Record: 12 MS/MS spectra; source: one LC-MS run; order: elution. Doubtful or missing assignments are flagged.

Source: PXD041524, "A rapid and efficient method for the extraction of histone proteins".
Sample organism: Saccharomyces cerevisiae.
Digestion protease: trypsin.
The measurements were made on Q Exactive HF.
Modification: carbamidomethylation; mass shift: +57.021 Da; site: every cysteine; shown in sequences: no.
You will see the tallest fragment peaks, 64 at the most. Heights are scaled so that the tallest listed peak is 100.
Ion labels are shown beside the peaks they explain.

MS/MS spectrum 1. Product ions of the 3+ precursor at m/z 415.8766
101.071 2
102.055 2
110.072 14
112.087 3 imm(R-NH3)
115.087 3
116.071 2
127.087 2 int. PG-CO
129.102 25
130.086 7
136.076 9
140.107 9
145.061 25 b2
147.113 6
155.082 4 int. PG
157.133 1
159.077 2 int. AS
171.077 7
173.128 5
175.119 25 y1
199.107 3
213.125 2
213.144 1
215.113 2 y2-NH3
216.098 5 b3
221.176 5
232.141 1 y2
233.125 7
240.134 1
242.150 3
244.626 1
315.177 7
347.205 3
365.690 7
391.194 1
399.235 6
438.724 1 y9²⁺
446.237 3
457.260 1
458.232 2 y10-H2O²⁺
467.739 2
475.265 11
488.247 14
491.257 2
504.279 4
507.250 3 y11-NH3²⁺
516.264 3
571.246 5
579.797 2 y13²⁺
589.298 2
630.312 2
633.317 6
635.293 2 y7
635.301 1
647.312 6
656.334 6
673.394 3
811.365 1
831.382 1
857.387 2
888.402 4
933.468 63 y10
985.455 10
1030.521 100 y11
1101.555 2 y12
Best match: SGAPGGR(me2)GGASMGR (85%) / none of these (15%)

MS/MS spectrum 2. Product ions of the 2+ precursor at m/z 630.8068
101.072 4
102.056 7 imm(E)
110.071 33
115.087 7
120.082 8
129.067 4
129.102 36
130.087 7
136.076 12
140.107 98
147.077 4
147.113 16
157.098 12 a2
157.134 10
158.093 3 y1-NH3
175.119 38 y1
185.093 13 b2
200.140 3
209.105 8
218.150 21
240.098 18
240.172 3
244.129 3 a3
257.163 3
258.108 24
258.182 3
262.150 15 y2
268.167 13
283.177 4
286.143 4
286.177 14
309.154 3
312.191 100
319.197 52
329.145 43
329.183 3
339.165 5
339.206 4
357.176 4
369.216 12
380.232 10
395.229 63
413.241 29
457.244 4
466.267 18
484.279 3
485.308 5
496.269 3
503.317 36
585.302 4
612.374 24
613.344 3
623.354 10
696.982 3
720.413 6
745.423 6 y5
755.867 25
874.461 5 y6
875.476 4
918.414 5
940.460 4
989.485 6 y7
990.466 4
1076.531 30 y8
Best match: SPSDEK(prop)K(prop)DSR (40%) / none of these (60%)

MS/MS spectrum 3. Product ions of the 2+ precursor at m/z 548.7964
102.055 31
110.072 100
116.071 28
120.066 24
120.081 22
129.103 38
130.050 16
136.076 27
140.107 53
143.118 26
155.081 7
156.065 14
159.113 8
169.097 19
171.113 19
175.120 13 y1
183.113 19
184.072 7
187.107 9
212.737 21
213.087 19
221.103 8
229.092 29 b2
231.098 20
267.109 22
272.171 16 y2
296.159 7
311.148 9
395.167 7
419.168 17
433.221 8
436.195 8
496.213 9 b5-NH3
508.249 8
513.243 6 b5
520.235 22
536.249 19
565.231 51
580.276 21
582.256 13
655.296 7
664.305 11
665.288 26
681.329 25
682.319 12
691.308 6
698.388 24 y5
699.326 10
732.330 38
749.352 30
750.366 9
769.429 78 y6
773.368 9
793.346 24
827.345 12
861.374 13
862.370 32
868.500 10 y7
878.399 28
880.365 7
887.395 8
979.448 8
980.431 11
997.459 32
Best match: NNVANK(prop)QPR (40%) / none of these (60%)

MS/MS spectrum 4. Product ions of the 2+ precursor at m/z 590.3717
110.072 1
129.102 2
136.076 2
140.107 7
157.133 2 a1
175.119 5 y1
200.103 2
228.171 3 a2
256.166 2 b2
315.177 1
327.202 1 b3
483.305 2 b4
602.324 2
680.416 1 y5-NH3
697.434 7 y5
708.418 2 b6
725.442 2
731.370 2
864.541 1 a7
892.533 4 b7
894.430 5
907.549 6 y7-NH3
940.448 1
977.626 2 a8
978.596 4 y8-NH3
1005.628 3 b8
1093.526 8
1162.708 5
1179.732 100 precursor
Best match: K(prop)AARPQK(prop)LR (80%) / (prop)-KAARPQK(prop)LR (5%)
The site of the modification is ambiguous.

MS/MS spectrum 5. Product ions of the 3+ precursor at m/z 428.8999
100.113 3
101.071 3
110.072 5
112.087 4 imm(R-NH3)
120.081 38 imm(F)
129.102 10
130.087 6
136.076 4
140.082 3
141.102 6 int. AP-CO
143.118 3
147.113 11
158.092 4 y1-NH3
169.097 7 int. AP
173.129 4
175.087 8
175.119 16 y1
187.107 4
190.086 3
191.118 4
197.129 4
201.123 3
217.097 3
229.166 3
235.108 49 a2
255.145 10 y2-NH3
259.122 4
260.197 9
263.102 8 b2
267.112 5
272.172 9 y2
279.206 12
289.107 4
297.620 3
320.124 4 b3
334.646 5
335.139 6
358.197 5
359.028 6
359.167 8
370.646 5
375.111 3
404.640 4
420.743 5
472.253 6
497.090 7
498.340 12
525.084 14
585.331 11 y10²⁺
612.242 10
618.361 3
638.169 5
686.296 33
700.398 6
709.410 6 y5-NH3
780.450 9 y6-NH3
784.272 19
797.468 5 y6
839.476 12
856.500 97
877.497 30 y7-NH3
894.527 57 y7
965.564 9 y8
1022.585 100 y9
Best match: DFGAPANK(prop)RPR (85%) / none of these (15%)

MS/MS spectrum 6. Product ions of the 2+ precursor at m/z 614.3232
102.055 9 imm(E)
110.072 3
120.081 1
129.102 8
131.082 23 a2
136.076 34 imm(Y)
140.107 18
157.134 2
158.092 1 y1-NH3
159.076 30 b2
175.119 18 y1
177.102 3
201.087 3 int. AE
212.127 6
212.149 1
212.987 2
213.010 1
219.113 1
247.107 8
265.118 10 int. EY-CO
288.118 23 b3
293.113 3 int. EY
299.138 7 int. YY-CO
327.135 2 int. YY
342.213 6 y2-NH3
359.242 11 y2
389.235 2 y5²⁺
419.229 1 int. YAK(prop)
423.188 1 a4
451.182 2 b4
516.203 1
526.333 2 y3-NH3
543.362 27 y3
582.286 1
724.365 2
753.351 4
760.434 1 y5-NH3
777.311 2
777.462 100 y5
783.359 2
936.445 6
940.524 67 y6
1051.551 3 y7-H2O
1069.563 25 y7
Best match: SAEYYAK(prop)K(prop)R (90%)

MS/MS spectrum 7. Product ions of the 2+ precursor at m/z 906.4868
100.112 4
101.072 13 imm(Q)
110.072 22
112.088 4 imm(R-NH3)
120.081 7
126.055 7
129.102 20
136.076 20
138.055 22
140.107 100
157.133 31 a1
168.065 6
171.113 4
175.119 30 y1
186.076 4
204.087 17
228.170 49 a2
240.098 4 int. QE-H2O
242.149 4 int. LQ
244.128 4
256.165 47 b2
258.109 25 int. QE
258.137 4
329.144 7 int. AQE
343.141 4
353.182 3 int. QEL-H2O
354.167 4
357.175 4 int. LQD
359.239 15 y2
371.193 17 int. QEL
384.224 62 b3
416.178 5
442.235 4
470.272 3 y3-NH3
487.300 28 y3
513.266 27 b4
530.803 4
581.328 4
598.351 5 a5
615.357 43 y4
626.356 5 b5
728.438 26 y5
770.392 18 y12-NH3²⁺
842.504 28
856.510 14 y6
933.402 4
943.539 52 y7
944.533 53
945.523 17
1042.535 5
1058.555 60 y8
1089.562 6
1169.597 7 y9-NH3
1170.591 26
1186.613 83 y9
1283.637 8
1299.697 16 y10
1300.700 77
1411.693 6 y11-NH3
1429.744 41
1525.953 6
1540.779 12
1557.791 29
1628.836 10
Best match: K(prop)AQELQDSQLQQK(prop)R (90%)

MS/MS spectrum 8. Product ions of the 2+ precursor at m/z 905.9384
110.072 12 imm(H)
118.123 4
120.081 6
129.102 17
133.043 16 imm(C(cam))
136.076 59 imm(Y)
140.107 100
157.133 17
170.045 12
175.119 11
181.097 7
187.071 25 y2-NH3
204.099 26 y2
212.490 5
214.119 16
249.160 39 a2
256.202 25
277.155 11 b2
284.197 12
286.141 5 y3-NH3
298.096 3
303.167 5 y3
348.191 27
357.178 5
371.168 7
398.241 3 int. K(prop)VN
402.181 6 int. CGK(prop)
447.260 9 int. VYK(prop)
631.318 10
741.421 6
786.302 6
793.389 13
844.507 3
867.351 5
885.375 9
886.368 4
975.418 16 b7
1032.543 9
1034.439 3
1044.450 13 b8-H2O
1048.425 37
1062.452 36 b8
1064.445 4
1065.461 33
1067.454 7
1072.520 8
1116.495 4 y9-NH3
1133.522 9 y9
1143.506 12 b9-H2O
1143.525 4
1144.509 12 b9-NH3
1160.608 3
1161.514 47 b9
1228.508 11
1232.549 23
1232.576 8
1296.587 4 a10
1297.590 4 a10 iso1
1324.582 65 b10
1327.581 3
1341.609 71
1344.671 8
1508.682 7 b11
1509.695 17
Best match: LYCGK(prop)CHSVYK(prop)VNA (90%)

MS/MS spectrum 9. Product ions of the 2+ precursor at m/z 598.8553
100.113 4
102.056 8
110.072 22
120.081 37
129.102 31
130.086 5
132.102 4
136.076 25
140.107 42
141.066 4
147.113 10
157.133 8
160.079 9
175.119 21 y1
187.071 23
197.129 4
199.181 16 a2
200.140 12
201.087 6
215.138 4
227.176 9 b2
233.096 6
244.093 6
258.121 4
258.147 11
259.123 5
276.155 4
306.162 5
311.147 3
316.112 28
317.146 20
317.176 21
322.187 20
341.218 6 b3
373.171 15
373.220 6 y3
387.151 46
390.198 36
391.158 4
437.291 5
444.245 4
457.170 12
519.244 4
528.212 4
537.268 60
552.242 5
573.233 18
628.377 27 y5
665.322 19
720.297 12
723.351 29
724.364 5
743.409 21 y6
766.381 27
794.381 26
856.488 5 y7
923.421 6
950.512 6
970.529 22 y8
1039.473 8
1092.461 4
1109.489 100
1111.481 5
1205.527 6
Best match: LLNLDAK(prop)PTR (40%) / none of these (60%)

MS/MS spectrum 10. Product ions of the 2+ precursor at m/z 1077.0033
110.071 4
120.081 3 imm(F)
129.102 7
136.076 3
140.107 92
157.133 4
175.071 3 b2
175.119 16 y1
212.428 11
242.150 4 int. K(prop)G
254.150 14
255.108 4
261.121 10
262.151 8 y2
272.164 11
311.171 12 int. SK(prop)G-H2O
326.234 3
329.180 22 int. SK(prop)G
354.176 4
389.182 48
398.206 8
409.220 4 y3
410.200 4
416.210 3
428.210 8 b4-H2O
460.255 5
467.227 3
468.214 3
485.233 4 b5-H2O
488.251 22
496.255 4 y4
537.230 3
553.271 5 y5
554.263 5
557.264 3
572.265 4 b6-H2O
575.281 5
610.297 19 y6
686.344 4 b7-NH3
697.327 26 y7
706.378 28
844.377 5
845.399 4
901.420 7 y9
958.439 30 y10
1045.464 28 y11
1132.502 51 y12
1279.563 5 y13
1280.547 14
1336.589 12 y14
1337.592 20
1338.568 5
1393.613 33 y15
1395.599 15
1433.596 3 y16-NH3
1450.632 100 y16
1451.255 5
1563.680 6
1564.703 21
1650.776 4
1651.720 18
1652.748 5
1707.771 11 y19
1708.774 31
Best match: SSSK(prop)GSLGGGFSSGGFSGGSFSR (90%)

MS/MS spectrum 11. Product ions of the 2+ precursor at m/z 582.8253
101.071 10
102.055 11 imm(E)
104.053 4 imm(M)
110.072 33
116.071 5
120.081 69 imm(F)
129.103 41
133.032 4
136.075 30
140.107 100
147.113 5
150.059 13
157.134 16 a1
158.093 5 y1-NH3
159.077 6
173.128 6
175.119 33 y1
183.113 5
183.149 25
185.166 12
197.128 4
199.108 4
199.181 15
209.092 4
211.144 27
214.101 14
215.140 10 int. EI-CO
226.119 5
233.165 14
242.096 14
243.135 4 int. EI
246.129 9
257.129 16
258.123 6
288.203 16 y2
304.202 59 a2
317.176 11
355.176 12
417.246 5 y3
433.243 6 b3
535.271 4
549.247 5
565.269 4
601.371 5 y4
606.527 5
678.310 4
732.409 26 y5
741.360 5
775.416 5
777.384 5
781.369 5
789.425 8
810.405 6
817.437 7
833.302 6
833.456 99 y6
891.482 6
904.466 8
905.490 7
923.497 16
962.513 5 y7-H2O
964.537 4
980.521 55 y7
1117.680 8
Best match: K(prop)FTMK(prop)EIR (75%) / (prop)-KFTMK(prop)EIR (15%)
The site of the modification is ambiguous.

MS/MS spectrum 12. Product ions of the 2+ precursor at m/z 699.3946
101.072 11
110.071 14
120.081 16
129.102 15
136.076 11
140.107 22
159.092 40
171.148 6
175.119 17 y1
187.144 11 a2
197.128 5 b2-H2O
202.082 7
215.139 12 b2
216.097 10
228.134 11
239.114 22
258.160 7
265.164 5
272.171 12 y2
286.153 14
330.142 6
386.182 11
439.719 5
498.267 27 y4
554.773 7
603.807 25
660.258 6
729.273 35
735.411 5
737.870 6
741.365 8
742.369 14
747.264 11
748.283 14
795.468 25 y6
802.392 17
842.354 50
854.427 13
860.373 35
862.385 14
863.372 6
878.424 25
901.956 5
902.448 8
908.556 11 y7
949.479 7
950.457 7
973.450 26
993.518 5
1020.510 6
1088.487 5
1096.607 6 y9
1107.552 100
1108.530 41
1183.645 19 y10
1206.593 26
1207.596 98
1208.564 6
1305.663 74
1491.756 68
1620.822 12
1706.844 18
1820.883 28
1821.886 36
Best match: ITSGMLK(prop)IPEPR (40%) / none of these (60%)